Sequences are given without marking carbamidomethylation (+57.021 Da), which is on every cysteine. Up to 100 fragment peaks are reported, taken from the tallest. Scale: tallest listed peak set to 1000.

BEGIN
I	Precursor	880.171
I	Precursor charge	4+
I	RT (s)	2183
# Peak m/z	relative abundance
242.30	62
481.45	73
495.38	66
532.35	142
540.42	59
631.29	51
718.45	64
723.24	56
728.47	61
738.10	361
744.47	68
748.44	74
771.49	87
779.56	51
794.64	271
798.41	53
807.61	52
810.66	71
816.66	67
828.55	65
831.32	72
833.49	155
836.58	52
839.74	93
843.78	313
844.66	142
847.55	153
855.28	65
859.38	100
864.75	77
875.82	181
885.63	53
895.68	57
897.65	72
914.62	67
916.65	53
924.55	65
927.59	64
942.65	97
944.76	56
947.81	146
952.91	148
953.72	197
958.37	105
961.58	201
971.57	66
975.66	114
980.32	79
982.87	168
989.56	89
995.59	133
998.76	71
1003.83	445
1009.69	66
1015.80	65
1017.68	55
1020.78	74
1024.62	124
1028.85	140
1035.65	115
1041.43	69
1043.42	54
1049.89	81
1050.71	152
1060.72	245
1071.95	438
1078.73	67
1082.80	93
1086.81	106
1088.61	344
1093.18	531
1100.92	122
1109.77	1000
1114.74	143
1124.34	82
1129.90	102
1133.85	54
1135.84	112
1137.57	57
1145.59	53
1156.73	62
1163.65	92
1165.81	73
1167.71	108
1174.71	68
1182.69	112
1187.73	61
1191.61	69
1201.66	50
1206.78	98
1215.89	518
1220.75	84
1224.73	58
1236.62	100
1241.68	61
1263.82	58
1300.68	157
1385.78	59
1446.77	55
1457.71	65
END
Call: IQESDM[Oxidation]RLVPDPDTFAVLPWRSDGEDGSAAAR (99%)
PTMs: oxidation on M6; Molecular formula: C150H233N43O53S; Share of listed intensity explained: 47%; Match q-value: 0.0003; Precursor neutral mass: 3516.655 Da; Stretches of unproven order: S4-D5, M6-L8, P10-D11, P12-D13, F15-A16, P19-W20, S22-D23, G24-D26, G27-R32
Assignments: 532.35 = y6, 833.49 = y9, 1035.65 = y11, 1191.61 = y12, 738.10 = y14^2+, 794.64 = y15^2+, 952.91 = y18^2+, 1003.83 = y19^2+, 1109.77 = y21^2+, 1215.89 = y23^2+, 982.87 = y27^3+, 1049.89 = y29^3+, 1093.18 = y30^3+, 1135.84 = y31^3+, 242.30 = b2, 989.56 = b8, 495.38 = b8^2+, 1088.61 = b9, 1300.68 = b11, 807.61 = b14^2+, 916.65 = b16^2+, 1457.71 = y14-NH3, 1206.78 = y23-H2O^2+, 859.38 = b7-NH3, 971.57 = b8-H2O, 961.58 = a8, 843.78 = y16^2+ or y24^3+

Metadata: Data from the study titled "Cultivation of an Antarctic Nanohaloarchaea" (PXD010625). Conditions of this sample: run type: fraction series; organism: Candidatus Nanohaloarchaeum antarcticus with Halorubrum lacusprofundi (enrichment co-culture); material: cells (whole cell protein extract); extract: SDS-PAGE gel slice, in-gel trypsin digest; fraction: gel slice 52-95 kDa. Digested with trypsin. Source instrument: Orbitrap Fusion Lumos. Fragment masses are of low resolution, good to about 0.5 m/z.